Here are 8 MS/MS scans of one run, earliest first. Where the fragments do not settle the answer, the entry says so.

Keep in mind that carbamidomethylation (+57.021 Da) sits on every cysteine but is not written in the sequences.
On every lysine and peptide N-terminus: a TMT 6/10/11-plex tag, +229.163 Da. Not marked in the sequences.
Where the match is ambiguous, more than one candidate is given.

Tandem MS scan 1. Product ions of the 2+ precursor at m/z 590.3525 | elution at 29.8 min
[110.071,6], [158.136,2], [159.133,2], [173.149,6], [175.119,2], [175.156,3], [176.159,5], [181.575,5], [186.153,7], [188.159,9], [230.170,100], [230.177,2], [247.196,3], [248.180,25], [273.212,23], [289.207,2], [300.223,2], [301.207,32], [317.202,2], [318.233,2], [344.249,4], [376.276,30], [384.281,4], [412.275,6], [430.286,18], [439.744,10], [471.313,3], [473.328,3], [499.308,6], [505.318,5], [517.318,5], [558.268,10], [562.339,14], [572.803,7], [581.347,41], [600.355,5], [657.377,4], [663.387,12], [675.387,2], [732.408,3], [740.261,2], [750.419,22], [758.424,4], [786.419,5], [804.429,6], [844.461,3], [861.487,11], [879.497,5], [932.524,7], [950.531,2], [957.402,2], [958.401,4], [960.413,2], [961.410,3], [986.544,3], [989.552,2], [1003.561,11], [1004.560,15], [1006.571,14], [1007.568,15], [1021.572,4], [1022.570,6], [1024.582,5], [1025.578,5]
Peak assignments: no ion series assigned
Sequence: no peptide assigned

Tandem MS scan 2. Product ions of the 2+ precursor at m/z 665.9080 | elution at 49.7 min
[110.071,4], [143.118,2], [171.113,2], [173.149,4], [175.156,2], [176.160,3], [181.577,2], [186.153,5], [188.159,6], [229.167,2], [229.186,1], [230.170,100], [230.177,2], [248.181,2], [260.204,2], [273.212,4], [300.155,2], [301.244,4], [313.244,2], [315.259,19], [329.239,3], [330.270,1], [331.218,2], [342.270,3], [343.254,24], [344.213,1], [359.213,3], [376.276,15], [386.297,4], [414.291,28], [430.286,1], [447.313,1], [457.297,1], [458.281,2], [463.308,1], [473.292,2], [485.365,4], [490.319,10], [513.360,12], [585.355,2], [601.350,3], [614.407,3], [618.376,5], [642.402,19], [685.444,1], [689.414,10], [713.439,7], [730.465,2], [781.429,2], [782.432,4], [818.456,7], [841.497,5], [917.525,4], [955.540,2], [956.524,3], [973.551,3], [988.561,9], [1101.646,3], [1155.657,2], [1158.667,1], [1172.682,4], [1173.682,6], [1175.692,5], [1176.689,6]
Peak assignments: 376.276 y1, 490.319 y2, 618.376 y3, 689.414 y4, 818.456 y5, 917.525 y6, 988.561 y7, 343.254 b1, 414.291 b2, 513.360 b3, 642.402 b4, 713.439 b5, 841.497 b6, 955.540 b7, 473.292 y2-NH3, 601.350 y3-NH3, 315.259 a1, 386.297 a2, 485.365 a3, 614.407 a4, 685.444 a5, 143.118 int. AV-CO, 171.113 int. AV, 300.155 int. AVE, 230.170 intact tag
Sequence: IAVEAQNK (probable, 95%)

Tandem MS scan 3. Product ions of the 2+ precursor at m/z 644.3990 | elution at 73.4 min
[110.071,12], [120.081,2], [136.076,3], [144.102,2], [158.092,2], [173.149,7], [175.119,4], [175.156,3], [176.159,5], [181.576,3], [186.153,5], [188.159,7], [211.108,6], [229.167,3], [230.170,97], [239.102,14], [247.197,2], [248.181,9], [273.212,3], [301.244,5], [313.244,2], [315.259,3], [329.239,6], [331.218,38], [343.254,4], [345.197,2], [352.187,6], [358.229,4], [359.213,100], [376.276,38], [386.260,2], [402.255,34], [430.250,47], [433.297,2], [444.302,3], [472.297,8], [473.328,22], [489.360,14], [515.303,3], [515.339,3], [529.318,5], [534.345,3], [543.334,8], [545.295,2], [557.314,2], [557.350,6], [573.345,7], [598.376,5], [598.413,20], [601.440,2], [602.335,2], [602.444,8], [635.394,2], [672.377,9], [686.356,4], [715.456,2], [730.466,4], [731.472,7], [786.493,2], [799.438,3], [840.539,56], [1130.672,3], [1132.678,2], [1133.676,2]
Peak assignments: no ion series assigned
Sequence: unassigned

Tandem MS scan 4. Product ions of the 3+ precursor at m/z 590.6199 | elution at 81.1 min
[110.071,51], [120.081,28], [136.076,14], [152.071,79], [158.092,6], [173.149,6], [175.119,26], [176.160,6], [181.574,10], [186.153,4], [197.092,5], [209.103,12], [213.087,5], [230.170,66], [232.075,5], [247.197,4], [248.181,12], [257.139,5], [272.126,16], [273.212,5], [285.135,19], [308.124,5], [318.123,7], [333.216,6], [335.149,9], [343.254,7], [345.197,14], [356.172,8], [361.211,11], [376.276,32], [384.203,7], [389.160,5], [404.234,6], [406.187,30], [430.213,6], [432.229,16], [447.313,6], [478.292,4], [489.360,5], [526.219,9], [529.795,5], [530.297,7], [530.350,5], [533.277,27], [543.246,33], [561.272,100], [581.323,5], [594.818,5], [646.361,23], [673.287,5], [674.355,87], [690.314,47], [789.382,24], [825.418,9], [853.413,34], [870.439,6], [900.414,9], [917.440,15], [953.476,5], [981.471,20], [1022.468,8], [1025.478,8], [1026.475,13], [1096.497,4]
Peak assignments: no ion series assigned
Sequence: not identified

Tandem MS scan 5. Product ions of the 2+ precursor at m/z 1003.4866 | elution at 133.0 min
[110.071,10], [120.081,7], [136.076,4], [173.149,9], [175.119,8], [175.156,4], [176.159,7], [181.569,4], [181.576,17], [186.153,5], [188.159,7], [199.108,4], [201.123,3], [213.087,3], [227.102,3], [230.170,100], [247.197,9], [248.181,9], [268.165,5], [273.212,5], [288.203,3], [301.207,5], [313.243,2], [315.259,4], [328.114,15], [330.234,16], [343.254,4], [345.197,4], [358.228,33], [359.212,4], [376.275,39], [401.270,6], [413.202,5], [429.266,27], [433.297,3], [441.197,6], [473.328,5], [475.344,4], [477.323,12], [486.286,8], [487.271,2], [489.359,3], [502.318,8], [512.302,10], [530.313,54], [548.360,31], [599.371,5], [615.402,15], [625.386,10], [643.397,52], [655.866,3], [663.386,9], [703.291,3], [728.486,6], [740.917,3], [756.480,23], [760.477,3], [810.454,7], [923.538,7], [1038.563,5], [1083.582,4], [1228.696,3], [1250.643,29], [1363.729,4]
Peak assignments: no ion series assigned
Sequence: not identified
Some peaks fit a peptide that may have been co-isolated: QATLIPDDLFDATK, charge 2, m/z 1003.57; its peaks: 376.275 y1, 429.266 b2, 477.323 y2, 530.313 b3, 548.360 y3, 643.397 b4, 663.386 y4, 756.480 b5, 810.454 y5, 923.538 y6, 1038.563 y7, 1083.582 b8, 1250.643 y9, 1363.729 y10

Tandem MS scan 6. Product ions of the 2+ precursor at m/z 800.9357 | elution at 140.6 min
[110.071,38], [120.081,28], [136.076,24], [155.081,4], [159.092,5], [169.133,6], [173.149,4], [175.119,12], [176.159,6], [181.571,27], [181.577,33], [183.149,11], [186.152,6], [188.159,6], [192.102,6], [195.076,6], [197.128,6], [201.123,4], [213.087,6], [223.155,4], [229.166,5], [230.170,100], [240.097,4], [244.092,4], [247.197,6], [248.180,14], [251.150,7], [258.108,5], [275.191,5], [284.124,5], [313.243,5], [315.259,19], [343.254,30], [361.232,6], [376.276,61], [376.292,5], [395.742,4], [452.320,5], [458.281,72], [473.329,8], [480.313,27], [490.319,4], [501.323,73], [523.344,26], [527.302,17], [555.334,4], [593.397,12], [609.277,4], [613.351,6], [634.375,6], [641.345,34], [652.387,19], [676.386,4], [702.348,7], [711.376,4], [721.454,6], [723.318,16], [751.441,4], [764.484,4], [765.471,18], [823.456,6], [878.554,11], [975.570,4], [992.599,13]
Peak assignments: no ion series assigned
Sequence: unassigned

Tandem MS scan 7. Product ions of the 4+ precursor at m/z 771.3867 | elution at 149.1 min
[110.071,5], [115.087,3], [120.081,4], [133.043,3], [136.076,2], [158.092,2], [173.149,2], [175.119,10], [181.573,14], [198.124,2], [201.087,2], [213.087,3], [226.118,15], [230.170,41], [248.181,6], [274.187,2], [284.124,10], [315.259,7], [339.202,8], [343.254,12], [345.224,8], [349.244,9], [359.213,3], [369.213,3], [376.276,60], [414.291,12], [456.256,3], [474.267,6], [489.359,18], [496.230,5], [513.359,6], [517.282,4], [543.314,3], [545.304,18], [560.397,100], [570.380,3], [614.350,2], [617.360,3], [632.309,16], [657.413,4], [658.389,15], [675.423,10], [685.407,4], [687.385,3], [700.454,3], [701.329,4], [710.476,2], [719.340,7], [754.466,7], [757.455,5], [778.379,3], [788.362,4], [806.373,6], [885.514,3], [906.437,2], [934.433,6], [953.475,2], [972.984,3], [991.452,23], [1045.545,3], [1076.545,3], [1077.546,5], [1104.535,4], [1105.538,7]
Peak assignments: no ion series assigned
Sequence: no reliable match

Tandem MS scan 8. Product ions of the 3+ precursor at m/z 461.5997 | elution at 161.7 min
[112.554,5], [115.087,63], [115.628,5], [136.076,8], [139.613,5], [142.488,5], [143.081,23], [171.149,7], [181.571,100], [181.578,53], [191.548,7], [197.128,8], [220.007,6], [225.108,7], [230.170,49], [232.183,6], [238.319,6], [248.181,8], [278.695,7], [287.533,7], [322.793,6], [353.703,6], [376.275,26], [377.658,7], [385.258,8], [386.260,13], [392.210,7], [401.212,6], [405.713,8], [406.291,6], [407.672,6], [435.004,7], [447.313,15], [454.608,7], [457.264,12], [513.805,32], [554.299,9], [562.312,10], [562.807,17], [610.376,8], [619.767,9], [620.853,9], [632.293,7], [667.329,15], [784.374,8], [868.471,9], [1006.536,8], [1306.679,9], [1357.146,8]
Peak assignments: no ion series assigned
Sequence: no confident match

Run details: The sample comes from Mus musculus. Hippocampus lysis, trypsin digestion, TMT 10-plex labelling, pooling, C18 cleanup, sequential TiO2/Fe-NTA phosphoenrichment (flow-through for total proteome), high-pH reversed-phase fractionation; DDA on Orbitrap Eclipse with HCD MS2 or SPS MS3. Recorded for this sample: strain: C57BL/6J background; material: hippocampus; time: postnatal day 20; extract: total proteome (phospho-enrichment flow-through), high-pH reversed-phase fraction; tmt mix: 5 control and 5 Ndr1/2 double knockout hippocampi; fraction: high-pH fraction 4. Proteolysis: trypsin. Instrument and fragmentation method: Orbitrap Eclipse, HCD.